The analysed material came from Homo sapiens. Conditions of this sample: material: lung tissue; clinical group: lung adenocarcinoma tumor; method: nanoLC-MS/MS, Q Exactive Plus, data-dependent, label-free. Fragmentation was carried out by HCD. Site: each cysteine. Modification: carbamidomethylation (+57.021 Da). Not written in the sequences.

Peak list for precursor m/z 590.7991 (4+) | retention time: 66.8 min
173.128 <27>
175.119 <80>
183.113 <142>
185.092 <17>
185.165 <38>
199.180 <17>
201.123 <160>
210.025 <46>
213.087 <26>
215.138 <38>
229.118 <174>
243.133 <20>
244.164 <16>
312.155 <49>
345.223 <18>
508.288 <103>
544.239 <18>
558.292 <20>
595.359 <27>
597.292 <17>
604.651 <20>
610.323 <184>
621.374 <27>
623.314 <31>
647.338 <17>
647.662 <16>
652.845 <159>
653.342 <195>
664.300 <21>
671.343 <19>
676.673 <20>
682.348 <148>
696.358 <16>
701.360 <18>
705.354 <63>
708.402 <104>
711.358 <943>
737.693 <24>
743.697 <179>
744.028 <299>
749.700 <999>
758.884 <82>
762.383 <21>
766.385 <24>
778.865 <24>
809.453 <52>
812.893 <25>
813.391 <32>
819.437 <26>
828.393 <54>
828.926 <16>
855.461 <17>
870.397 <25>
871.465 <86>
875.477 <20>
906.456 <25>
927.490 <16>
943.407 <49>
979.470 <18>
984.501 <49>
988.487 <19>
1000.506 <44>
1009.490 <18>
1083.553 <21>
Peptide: IDSSEGVRPDGFAHIRDFVSR - confident
Modified residues: none | Share of listed intensity explained: 64% | From protein: Collagen alpha-3(VI) chain (COL6A3, P12111) | Location: 1441-1461 | Organism: Homo sapiens | Order not shown by the fragments: G6-V7, P9-D10, G11-R16, F18-S20
Fragment matches: y20+++ at 749.70, y19+++ at 711.36, y17+++ at 653.34, y16+++ at 610.32, b2+ at 229.12, a2+ at 201.12, y11++ at 652.85, y18+++ at 682.35, y4+ at 508.29, y13++ at 758.88, y1+ at 175.12, y5+ at 623.31, int. PD at 213.09, y6-NH3+ at 762.38, y7-NH3+ at 875.48, y14+++ at 558.29, y12-H2O++ at 701.36, int. PD-CO at 185.09